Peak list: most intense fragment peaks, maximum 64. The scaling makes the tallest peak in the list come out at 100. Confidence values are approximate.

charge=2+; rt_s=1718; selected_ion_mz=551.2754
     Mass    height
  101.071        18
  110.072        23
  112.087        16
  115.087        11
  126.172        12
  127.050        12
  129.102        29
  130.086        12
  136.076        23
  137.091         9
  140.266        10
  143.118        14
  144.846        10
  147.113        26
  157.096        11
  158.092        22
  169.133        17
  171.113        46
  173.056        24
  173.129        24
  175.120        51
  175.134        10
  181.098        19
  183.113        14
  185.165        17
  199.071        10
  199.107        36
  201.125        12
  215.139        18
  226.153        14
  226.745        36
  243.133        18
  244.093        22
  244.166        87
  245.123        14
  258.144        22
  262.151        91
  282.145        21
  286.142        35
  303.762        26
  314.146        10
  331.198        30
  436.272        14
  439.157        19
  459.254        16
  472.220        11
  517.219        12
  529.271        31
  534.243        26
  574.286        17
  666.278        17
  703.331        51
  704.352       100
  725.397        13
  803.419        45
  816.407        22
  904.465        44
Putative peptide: DGLIEDQSPK [almost certain, 99%]
Molecular formula: C46H76N12O19; Precursor mass error: +1.2 ppm; Explained intensity: 28%; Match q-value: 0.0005; Precursor neutral mass: 1100.536 Da; Residues whose order the peaks leave open: D1-G2
Peak identities: y1 (147.113), y2 (244.166), y3 (331.198), y4 (459.254), y5 (574.286), y6 (703.331), y7 (816.407), b2 (173.056), b3 (286.142), y1-18 (129.102), y1-17 (130.086), y2-18 (226.153), a3 (258.144), immonium Q (101.071)

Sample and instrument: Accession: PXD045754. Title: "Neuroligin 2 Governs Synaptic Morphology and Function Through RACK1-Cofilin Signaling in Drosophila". The sample was prepared from Drosophila melanogaster. Sample details: extract: affinity pull-down. The proteins had been digested by trypsin. Run on Q Exactive, fragmented with HCD.